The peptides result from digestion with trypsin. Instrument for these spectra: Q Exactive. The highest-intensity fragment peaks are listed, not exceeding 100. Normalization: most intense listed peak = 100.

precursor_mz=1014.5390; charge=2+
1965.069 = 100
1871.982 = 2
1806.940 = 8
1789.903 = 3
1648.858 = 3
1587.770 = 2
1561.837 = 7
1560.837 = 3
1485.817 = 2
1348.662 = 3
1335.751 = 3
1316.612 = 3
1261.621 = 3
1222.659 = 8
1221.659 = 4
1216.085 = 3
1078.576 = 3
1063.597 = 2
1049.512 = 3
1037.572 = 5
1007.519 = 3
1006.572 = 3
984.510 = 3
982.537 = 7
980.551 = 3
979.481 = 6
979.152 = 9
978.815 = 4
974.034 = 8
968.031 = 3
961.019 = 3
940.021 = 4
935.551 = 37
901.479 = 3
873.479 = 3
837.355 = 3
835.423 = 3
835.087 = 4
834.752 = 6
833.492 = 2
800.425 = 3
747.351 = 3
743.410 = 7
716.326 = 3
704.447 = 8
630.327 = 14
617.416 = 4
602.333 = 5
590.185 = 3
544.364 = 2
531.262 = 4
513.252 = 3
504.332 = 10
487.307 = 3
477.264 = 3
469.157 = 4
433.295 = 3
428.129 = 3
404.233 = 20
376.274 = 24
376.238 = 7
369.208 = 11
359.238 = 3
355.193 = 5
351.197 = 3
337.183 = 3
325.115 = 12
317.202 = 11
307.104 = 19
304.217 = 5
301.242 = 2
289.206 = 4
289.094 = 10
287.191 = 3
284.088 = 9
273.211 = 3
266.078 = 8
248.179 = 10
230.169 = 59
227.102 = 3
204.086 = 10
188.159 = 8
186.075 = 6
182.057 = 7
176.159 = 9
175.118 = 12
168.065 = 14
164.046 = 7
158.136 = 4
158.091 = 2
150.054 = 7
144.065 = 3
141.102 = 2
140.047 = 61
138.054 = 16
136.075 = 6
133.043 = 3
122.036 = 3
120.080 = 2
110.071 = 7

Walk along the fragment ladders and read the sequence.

Precursor at m/z 1014.5390 and 2+, hence neutral mass 2027.063 Da.

y ladder as read from the C-terminus, with water plus a proton (19.018) as the base:
y1 376.274: +357.256 = K(+229.16)
y2 504.332: +128.058 = Q
y3 617.416: +113.084 = L/I
y4 704.447: +87.031 = S
y5 833.492: +129.045 = E
y6 980.551: +147.059 = F
From the final y ion to the whole peptide (MH+): 1047.52 = a gap of unknown composition

Series: b; read from: N-terminus; start: a proton (1.007):
b1 317.202: +316.195 = S with the terminal +229.16
b2 404.233: +87.031 = S
b4 630.327: +226.094 = a gap that may be E + P (this step gives no order)
b5 743.410: +113.083 = L/I
b6 800.425: +57.015 = G
b7 901.479: +101.054 = T

Across the two ladders, b 901.479 to the complement of y 980.551: 147.05 = M(+15.99)

Together the steps give (+229.16)-SS[226.094]LGTM(+15.99)FESLQK(+229.16), with each open stretch written as its mass. L stands for leucine or isoleucine, which have the same mass.

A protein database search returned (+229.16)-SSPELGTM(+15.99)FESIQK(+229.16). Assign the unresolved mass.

226.094 Da is PE, whose residues add up to 226.095.
The whole peptide comes to 2027.065 Da, against 2027.063 measured.

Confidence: 99%
Interpreted peaks:
376.274  y1
504.332  y2
617.416  y3
704.447  y4
833.492  y5
980.551  y6
317.202  b1
404.233  b2
630.327  b4
743.410  b5
800.425  b6
901.479  b7
487.307  y2-NH3
1063.597  y7-CH4SO
1221.659  y9-CH4SO
1560.837  y12-CH4SO
984.510  b8-CH4SO
289.206  a1
376.238  a2
602.333  a4
873.479  a7
982.537  precursor-CH4SO++
120.080  imm. F
230.169  whole tag